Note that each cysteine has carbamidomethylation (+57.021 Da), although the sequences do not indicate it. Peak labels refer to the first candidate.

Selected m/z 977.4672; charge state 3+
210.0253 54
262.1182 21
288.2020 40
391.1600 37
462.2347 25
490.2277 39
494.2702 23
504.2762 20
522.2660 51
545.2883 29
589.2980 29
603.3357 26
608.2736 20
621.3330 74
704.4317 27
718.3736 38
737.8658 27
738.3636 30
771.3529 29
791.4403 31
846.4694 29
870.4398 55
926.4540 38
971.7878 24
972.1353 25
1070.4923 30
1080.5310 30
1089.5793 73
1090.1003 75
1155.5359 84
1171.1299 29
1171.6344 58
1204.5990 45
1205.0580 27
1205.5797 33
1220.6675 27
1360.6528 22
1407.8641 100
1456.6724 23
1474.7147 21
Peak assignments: 288.20 y2, 494.27 a5, 504.28 y4, 522.27 b5, 545.29 y9++, 603.34 y5, 621.33 b6, 718.37 y6, 737.87 y14++, 738.36 y14++ iso1, 791.44 b8, 846.47 y7, 971.79 parent-NH3+++, 1070.49 y20++, 1080.53 b11, 1089.58 y9, 1155.54 y22++, 1204.60 y10, 1205.06 y23++, 1456.67 b14, 1474.71 y14
Best candidate: VGIDHVGISSDFNDGGGVDGWKDVSEIR
How sure: 90%
Modified residues: none
Formula: C126H192N36O45
Mass error: -1.5 ppm
Intensity explained: 51%
Backbone bonds with an ion: 12 of 27
Organism: Pseudomonas aeruginosa
Order not fixed by the main ion series: V1-H5, G7-I8, S9-D11, F12-D14, G15-V18, G20-W21, S25-E26, I27-R28
Probable co-eluting peptide: GGFEVVYPSVSAEAEPPVAVVDKVVEKK, 3+, precursor 977.19. Ions: 262.12 b3, 391.16 b4, 490.23 b5, 589.30 b6, 1407.86 y13

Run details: The sample under study is from Pseudomonas aeruginosa PAO1. Experimental condition: strain: PAO1; material: cell lysate; medium: iron-starvation medium. The proteins had been digested by trypsin. Acquired on Q Exactive.